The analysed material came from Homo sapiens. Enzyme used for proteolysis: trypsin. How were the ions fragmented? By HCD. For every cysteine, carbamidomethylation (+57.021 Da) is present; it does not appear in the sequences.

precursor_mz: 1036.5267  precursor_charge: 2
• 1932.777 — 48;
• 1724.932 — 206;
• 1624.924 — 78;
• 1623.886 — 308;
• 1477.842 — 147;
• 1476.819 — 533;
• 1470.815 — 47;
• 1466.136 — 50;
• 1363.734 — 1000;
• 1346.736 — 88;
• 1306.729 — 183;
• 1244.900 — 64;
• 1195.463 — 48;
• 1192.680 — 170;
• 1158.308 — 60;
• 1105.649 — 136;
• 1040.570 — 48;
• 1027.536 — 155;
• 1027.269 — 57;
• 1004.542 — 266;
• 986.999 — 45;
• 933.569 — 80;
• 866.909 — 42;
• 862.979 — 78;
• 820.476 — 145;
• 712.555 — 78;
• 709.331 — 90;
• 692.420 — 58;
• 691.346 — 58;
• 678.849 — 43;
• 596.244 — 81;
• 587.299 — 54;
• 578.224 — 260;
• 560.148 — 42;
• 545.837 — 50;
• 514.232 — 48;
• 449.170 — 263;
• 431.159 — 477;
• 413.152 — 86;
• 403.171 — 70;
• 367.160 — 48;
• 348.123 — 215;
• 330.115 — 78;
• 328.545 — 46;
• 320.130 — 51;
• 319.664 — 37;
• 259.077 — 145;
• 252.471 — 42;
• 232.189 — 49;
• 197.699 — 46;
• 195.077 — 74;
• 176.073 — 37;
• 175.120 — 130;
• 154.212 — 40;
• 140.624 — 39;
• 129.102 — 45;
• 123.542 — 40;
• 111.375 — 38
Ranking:
1) (+42.01)-M(+15.99)SATFIGNSTAIQELFKR (0.99)
Formula: C91H146N24O29S
Precursor error: -1.0 ppm
Bond coverage: 11 of 17
Observed mass: 2071.039 Da
Residues whose order the peaks leave open: M1-A3, T10-A11, E14-K17
Marked peaks:
m/z 175.120: y1
m/z 692.420: y5
m/z 820.476: y6
m/z 933.569: y7
m/z 1105.649: y9
m/z 1192.680: y10
m/z 1306.729: y11
m/z 1363.734: y12
m/z 1476.819: y13
m/z 1623.886: y14
m/z 1724.932: y15
m/z 862.979: y15++
m/z 348.123: b3
m/z 449.170: b4
m/z 596.244: b5
m/z 709.331: b6
m/z 1346.736: y12-NH3
m/z 259.077: b2-H2O
m/z 330.115: b3-H2O
m/z 431.159: b4-H2O
m/z 578.224: b5-H2O
m/z 320.130: a3
m/z 1004.542: precursor-CH4SO++
m/z 1027.536: precursor-H2O++